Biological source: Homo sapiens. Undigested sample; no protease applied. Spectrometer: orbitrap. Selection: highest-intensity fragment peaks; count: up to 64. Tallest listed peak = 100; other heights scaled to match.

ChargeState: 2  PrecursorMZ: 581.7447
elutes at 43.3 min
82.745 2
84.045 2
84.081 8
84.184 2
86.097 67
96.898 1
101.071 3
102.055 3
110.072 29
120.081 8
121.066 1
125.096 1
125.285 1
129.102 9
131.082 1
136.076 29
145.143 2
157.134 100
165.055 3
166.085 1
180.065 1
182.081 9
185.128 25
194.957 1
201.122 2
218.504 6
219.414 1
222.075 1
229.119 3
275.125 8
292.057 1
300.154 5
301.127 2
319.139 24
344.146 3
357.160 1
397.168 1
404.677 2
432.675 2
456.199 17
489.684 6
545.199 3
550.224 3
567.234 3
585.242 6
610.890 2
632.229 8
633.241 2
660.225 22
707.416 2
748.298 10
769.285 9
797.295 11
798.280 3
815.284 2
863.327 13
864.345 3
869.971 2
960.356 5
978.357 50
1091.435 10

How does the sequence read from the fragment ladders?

The neutral mass is 1161.475 Da for the 2+ precursor at m/z 581.7447.

Stepping through the y ions from the C-terminus, beginning from water plus a proton (19.018):
y1 182.081: +163.063 = Y
y2 319.139: +137.058 = H
y3 456.199: +137.060 = H
y4 585.242: +129.043 = E
y5 748.298: +163.056 = Y
y6 863.327: +115.029 = D
y7 978.357: +115.030 = D
y8 1091.435: +113.078 = L/I
Subtract the last y ion from the whole peptide (MH+): 71.05 = A

b ions: N-terminus first, starting mass one proton (1.007):
b2 185.128: +184.121 = maybe A + L/I; order not shown
b3 300.154: +115.026 = D

Peptide matched to the spectrum: ALDDYEHHY, computed mass 1161.473 Da. Caveat: nothing in these steps tells L from I.

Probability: 0.99
Fragment assignments: imm E-H2O = 84.045, imm L/I = 86.097, imm E = 102.055, imm H = 110.072, imm Y = 136.076, a2 = 157.134, y1 = 182.081, b2 = 185.128, internal LD-CO = 201.122, internal LD = 229.119, internal HH = 275.125, b3 = 300.154, y2-H2O = 301.127, y2 = 319.139, internal LDD = 344.146, b4-H2O = 397.168, y3 = 456.199, y7++ = 489.684, internal DYEH = 545.199, y4-H2O = 567.234, y4 = 585.242, y5 = 748.298, y6 = 863.327, y7-H2O = 960.356, y7 = 978.357, y8 = 1091.435